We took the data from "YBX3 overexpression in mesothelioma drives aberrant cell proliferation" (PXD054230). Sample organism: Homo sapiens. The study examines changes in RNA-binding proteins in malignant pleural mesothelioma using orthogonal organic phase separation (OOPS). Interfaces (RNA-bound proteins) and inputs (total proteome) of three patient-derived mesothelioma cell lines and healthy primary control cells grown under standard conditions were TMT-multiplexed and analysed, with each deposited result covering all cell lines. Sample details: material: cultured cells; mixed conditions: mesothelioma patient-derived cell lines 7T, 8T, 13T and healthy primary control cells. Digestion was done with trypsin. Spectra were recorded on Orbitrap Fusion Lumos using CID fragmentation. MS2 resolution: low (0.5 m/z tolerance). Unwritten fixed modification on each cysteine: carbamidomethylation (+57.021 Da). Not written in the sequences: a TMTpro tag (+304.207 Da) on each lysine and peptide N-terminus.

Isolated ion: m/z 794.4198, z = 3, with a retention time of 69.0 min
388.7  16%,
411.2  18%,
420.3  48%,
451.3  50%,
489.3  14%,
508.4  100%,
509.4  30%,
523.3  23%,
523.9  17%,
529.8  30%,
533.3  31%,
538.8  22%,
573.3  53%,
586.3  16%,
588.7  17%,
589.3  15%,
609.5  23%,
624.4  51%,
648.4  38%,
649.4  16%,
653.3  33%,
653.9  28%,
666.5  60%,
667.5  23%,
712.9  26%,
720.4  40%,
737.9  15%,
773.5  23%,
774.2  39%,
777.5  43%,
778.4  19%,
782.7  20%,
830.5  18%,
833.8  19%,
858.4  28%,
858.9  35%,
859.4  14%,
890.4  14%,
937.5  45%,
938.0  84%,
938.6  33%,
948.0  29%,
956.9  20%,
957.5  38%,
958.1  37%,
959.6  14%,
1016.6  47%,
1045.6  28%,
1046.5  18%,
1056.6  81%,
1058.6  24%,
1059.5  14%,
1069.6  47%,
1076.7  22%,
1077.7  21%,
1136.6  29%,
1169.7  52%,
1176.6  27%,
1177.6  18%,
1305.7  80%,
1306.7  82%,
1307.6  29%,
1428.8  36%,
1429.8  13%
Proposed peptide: GATGEPEVMEPALEGTGK [0.99]
PTMs: only the fixed ones
Elemental formula: C90[13C]14H171N21[15N]4O35S
Theoretical neutral mass: 2380.2441 Da
Error: -2.7 ppm
Cleavages seen: 8 of 17
Observed mass: 2380.238 Da
Residues whose order the peaks leave open: G1-E5, P6-V8, P11-E14
Fragment assignments:
| m/z | ion |
|---|---|
| 508.4 | y2 |
| 1306.7 | b10 isotope |
| 1305.7 | b10 |
| 666.5 | y4 |
| 451.3 | y1 |
| 937.5 | b16++ |
| 720.4 | b5 |
| 653.3 | b10++ |
| 509.4 | y2 isotope |
| 858.4 | b14++ |
| 1045.6 | b8 |
| 1176.6 | b9 |
| 1058.6 | y8-H2O |
| 667.5 | y4 isotope |
| 523.3 | b8++ |
| 609.5 | y3 |
| 1076.7 | y8 |
| 538.8 | y8++ |
| 1046.5 | b8 isotope |
| 1177.6 | b9 isotope |
| 588.7 | b9++ |
| 1059.5 | y8-H2O isotope |